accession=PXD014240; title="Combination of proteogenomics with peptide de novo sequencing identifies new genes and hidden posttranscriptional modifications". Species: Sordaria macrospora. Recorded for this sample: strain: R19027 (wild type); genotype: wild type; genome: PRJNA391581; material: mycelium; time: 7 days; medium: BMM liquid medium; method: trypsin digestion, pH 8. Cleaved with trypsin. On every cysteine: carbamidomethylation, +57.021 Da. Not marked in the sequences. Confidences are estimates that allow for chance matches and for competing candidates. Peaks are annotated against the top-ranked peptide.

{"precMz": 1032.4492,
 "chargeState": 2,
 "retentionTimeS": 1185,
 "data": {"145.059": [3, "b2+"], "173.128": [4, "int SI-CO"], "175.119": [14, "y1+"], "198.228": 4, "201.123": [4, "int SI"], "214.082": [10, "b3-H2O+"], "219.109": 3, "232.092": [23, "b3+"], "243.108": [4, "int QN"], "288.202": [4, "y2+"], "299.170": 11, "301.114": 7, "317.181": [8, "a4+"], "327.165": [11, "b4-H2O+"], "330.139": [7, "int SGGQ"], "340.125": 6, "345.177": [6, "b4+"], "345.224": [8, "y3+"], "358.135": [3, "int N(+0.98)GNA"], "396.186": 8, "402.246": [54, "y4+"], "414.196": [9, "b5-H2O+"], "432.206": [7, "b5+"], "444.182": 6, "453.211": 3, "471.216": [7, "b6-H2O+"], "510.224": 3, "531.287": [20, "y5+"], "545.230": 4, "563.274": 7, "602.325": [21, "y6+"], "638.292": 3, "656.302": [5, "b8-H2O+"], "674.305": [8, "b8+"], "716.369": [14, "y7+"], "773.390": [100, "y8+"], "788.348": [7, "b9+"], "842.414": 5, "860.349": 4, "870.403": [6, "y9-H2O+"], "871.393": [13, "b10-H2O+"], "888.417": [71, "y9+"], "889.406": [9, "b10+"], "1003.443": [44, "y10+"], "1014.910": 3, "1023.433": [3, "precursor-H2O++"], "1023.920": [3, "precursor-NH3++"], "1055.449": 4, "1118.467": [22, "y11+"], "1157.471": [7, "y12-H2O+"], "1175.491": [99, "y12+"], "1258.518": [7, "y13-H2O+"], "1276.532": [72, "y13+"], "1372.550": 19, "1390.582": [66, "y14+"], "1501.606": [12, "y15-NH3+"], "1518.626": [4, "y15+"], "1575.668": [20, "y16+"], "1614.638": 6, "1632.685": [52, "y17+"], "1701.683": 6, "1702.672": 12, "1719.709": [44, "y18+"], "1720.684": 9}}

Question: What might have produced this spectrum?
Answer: SGSISGGQNTGDDN(+0.98)GNAEGGLR
How sure: secure, 99%

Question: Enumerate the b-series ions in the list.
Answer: b2, b3, b4, b5, b8, b9 and b10.

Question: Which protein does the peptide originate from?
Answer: RNB domain-containing protein (SMACR_07544, A0A8S8ZWR5), residues 508 to 529.

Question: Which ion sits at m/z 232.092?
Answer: Identity of m/z 232.092: b3+ - the first 3 residues (SGS), charge 1+.

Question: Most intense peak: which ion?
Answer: m/z 773.390: y8+, the last 8 residues (GNAEGGLR), charge 1+.